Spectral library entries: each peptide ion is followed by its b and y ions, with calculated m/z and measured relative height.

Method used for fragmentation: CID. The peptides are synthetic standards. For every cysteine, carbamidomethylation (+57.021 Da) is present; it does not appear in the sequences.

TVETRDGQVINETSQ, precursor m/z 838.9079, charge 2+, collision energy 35
330.166,11 b3
335.156,56 y3
380.185,1 b7(2+)
431.214,7 b4
444.215,3 b8(2+)
464.199,49 y4
550.291,3 b10(2+)
578.242,217 y5
587.315,109 b5
607.312,14 b11(2+)
623.805,3 y11(2+)
671.833,94 b12(2+)
674.329,155 y12(2+)
691.326,209 y6
702.342,85 b6
722.357,272 b13(2+)
738.850,310 y13(2+)
759.363,64 b7
765.873,245 b14(2+)
788.384,24 y14(2+)
790.394,168 y7
887.422,299 b8
918.453,12 y8
975.474,37 y9
986.490,541 b9
1090.501,61 y10
1099.574,999 b10
1213.617,161 b11
1246.602,24 y11
1342.660,217 b12
1347.650,73 y12
1443.707,98 b13
1476.693,18 y13
1530.740,26 b14

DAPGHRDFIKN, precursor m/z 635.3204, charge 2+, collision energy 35
187.071,9 b2
261.156,85 y2
284.124,5 b3
341.146,9 b4
374.240,23 y3
375.170,8 b7(2+)
448.704,41 b8(2+)
465.251,26 y7(2+)
478.204,35 b5
493.762,36 y8(2+)
505.246,181 b9(2+)
521.308,96 y4
542.288,999 y9(2+)
569.294,927 b10(2+)
577.807,960 y10(2+)
749.333,116 b7
792.436,55 y6
896.401,72 b8
929.495,17 y7
986.517,35 y8
1009.485,362 b9
1083.569,25 y9
1137.580,13 b10

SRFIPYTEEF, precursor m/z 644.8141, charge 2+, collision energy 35
244.140,30 b2
295.129,46 y2
301.176,2 b5(2+)
391.209,13 b3
424.171,20 y3
433.232,11 b7(2+)
497.753,57 b8(2+)
504.293,999 b4
525.219,64 y4
562.275,436 b9(2+)
601.298,22 y9(2+)
601.346,22 b5
688.282,14 y5
764.409,111 b6
785.335,805 y6
865.457,96 b7
898.419,6 y7
994.499,200 b8
1045.488,32 y8
1123.542,122 b9